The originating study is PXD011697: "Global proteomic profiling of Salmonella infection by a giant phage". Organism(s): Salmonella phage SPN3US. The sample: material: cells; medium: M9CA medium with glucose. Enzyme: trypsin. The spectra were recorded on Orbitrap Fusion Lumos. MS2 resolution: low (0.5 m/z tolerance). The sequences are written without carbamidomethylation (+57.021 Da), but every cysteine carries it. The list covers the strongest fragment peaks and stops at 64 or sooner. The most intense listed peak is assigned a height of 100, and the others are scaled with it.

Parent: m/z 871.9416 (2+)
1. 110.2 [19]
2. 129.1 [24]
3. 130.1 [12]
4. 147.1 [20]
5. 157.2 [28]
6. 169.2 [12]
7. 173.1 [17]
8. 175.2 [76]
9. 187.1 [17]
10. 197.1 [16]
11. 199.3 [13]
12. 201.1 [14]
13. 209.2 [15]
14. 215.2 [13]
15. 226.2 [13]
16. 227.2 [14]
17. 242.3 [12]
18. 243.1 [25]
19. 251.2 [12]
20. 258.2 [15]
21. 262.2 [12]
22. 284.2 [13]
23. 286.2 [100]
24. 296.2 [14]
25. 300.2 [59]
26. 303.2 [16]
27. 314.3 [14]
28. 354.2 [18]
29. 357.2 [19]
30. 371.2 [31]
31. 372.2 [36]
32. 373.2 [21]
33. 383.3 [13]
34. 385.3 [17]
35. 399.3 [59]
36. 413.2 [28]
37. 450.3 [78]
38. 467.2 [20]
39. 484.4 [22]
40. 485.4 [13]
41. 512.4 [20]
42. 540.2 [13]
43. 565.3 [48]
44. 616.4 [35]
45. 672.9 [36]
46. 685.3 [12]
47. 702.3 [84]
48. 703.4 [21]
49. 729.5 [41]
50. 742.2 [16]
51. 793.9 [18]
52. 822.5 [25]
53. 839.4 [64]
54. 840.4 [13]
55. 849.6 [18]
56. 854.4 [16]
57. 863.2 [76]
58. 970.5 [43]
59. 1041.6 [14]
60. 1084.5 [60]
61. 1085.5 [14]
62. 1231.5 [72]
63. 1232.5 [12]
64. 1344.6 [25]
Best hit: VGELLFNMHHDFKR - 99%
PTMs: none
Chemical formula: C79H119N23O20S
Calculated mass: 1741.8722 Da
Precursor error: -2.1 ppm
Explained intensity: 66%
Bond coverage: 12 of 13
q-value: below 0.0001
Measured neutral mass: 1741.869 Da
Residues the ladder does not order: V1-G2
Fragment assignments:
1. 110.2 [19] (imm. H)
2. 129.1 [24] (a2)
3. 130.1 [12] (?)
4. 147.1 [20] (?)
5. 157.2 [28] (b2 or y1-H2O)
6. 169.2 [12] (?)
7. 173.1 [17] (?)
8. 175.2 [76] (y1)
9. 187.1 [17] (?)
10. 197.1 [16] (?)
11. 199.3 [13] (?)
12. 201.1 [14] (?)
13. 209.2 [15] (?)
14. 215.2 [13] (?)
15. 226.2 [13] (?)
16. 227.2 [14] (?)
17. 242.3 [12] (?)
18. 243.1 [25] (?)
19. 251.2 [12] (?)
20. 258.2 [15] (a3)
21. 262.2 [12] (?)
22. 284.2 [13] (?)
23. 286.2 [100] (b3)
24. 296.2 [14] (?)
25. 300.2 [59] (?)
26. 303.2 [16] (y2)
27. 314.3 [14] (?)
28. 354.2 [18] (?)
29. 357.2 [19] (?)
30. 371.2 [31] (a4)
31. 372.2 [36] (?)
32. 373.2 [21] (?)
33. 383.3 [13] (?)
34. 385.3 [17] (?)
35. 399.3 [59] (b4)
36. 413.2 [28] (?)
37. 450.3 [78] (y3)
38. 467.2 [20] (?)
39. 484.4 [22] (?)
40. 485.4 [13] (?)
41. 512.4 [20] (b5)
42. 540.2 [13] (?)
43. 565.3 [48] (y4)
44. 616.4 [35] (y9^2+)
45. 672.9 [36] (y10^2+)
46. 685.3 [12] (y5-NH3)
47. 702.3 [84] (y5)
48. 703.4 [21] (y5 M+1)
49. 729.5 [41] (y11^2+)
50. 742.2 [16] (?)
51. 793.9 [18] (y12^2+)
52. 822.5 [25] (y13^2+ or y6-NH3)
53. 839.4 [64] (y6)
54. 840.4 [13] (y6 M+1)
55. 849.6 [18] (?)
56. 854.4 [16] (?)
57. 863.2 [76] (p-H2O^2+)
58. 970.5 [43] (y7)
59. 1041.6 [14] (b9)
60. 1084.5 [60] (y8)
61. 1085.5 [14] (y8 M+1)
62. 1231.5 [72] (y9)
63. 1232.5 [12] (y9 M+1)
64. 1344.6 [25] (y10)